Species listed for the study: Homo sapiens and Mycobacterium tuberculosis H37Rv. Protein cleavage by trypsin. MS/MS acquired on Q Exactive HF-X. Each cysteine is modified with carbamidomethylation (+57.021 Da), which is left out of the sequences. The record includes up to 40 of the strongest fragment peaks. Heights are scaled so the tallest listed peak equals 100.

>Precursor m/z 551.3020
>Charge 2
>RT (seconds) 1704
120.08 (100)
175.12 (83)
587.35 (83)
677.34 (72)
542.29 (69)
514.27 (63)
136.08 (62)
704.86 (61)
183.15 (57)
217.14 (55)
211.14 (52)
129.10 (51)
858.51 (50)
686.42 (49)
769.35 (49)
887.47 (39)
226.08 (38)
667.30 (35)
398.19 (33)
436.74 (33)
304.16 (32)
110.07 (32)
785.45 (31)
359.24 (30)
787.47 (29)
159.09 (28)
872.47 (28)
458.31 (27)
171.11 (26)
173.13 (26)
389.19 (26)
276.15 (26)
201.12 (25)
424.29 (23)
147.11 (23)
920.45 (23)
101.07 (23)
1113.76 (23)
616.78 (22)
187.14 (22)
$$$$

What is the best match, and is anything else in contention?
QDATVEVAIR [fairly confident]

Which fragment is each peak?
175.12 = y1 | 587.35 = y5 | 542.29 = parent-H2O^2 | 858.51 = y8 | 686.42 = y6 | 226.08 = b2-H2O | 359.24 = y3 | 787.47 = y7 | 458.31 = y4 | 101.07 = a1

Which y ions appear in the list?
y1, y3, y4, y5, y6, y7 and y8.

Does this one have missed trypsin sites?
No missed cleavages.